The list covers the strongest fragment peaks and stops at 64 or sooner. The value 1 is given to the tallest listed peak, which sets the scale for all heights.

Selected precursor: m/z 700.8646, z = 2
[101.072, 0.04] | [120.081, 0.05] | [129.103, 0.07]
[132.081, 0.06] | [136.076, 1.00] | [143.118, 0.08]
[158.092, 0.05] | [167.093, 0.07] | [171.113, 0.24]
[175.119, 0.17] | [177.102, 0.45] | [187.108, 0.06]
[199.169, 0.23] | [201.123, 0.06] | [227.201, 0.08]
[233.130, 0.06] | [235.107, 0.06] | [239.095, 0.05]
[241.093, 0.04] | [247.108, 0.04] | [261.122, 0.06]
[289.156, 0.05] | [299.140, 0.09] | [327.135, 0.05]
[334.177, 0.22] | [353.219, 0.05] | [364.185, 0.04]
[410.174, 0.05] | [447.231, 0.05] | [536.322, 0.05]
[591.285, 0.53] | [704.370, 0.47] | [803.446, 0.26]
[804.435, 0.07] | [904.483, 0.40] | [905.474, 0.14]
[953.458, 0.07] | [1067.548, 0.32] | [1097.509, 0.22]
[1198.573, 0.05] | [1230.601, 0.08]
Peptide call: VAYYTVIGSSGQR
Certainty: firm, 99%
Precursor error: +3.6 ppm; Intensity explained: 63%; Organism: Canis lupus; Measured neutral mass: 1399.715 Da; Cleavage: one end was not made by the enzyme
Fragment annotation:
175.119	y1
447.231	y4
591.285	y6
704.370	y7
904.483	y9
1067.548	y10
1230.601	y11
171.113	b2
334.177	b3
158.092	y1-NH3
143.118	a2
201.123	internal TV
235.107	internal AY
299.140	internal YY-CO
327.135	internal YY
364.185	internal YTV
101.072	imm(Q)
136.076	imm(Y)

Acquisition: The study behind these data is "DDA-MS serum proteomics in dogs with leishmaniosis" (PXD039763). The biological material was derived from Canis lupus familiaris. Experimental condition: material: serum; extract: SCX elution 100 mM NH4HCO3. Proteins were subjected to digestion with trypsin. These spectra were measured on Q Exactive.